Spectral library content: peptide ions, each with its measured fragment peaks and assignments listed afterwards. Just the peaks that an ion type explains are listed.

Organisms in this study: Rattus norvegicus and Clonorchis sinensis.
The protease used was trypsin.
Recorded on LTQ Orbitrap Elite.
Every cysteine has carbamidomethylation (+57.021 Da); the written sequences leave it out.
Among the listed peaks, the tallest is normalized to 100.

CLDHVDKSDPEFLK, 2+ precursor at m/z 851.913
(110.071; 100) [imm(H)]
(120.081; 52) [imm(F)]
(129.102; 57) [y1-H2O]
(130.086; 30) [y1-NH3]
(133.043; 16) [a1]
(147.113; 70) [y1]
(185.093; 9) [DP-CO internal]
(199.108; 31) [PE-CO internal]
(209.140; 20) [HV-CO internal]
(213.088; 10) [DP internal]
(225.098; 33) [DH-CO internal]
(227.103; 87) [PE internal]
(237.135; 22) [HV internal]
(242.187; 11) [y2-H2O]
(244.129; 13) [DK internal]
(246.127; 85) [a2]
(253.094; 36) [DH internal]
(260.197; 43) [y2]
(274.122; 18) [b2]
(342.131; 8) [DPE internal]
(352.162; 20) [DHV internal]
(366.177; 8) [LDH internal]
(374.172; 54) [PEF internal]
(389.149; 27) [b3]
(407.267; 26) [y3]
(467.187; 13) [DHVD internal]
(487.255; 7) [PEFL internal]
(498.212; 54) [a4]
(526.208; 57) [b4]
(535.730; 8) [b9(2+)]
(597.279; 25) [a5]
(625.276; 26) [b5]
(633.362; 42) [y5]
(740.303; 23) [b6]
(1053.433; 8) [b9-NH3]
(1070.462; 22) [b9]
Certainty: almost certain, 99%

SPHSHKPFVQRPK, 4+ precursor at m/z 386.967
(110.071; 100) [imm(H)]
(112.087; 7) [imm(R-NH3)]
(120.081; 24) [imm(F)]
(129.102; 75) [y1-H2O]
(130.086; 7) [y1-NH3]
(147.113; 7) [y1]
(157.097; 22) [a2]
(185.092; 14) [b2]
(197.103; 16) [HS-CO internal]
(207.088; 9) [HS-H2O internal]
(207.124; 9) [PH-CO internal]
(217.134; 39) [PF-CO internal]
(225.098; 69) [HS internal]
(226.099; 7) [HS internal iso1]
(226.155; 6) [y2-H2O]
(235.119; 29) [PH internal]
(244.166; 12) [y2]
(245.128; 24) [PF internal]
(266.161; 32) [HK internal]
(285.165; 7) [QR internal]
(291.175; 5) [y7(3+)]
(294.156; 15) [a3]
(304.141; 12) [b3-H2O]
(322.149; 7) [b3]
(344.145; 7) [HSH-H2O internal]
(353.193; 15) [SHK internal]
(362.157; 7) [HSH internal]
(383.240; 7) [y3-NH3]
(384.238; 8) [VQR internal]
(400.271; 8) [y3]
(436.261; 10) [y7(2+)]
(490.252; 14) [HSHK internal]
(511.298; 10) [y4-NH3]
(528.325; 37) [y4]
(531.303; 7) [FVQR internal]
(610.372; 7) [y5-NH3]
(627.394; 44) [y5]
(757.436; 9) [y6-NH3]
(774.463; 44) [y6]
(854.498; 5) [y7-NH3]
(871.518; 27) [y7]
Certainty: almost certain, 99%